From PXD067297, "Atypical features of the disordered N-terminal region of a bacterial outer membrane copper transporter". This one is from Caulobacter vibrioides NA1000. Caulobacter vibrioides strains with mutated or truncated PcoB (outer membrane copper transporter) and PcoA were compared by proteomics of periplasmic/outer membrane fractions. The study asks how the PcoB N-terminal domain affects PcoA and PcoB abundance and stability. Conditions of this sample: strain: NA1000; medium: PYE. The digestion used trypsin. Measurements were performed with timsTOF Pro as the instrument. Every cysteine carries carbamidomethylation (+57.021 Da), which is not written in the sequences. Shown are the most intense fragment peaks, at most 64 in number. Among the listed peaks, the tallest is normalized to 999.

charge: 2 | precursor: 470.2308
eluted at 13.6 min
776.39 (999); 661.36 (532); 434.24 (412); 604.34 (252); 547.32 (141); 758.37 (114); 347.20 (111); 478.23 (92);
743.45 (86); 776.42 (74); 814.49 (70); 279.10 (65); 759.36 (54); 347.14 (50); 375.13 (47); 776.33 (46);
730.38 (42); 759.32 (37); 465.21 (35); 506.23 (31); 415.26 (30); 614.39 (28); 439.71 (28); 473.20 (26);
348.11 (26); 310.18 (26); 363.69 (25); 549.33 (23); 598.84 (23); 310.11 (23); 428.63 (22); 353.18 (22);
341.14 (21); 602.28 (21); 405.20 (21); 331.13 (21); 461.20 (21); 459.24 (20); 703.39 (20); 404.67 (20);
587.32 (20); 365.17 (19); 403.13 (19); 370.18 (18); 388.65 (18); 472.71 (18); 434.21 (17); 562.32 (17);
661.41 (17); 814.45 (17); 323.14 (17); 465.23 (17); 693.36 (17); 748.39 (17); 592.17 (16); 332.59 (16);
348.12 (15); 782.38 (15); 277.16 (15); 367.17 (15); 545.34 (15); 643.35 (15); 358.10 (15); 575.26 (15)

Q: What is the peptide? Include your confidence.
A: YN(+0.98)GGISATR
Certainty: firm

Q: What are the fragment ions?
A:
279.10 b2
347.20 y3
375.13 b4-H2O
434.24 y4
478.23 a5
506.23 b5
547.32 y5
587.32 y6-NH3
604.34 y6
643.35 y7-H2O
661.36 y7
758.37 y8-H2O
759.36 y8-NH3
776.39 y8

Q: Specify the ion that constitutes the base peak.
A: m/z 776.39 is y8: the last 8 residues (NGGISATR), charge 1+.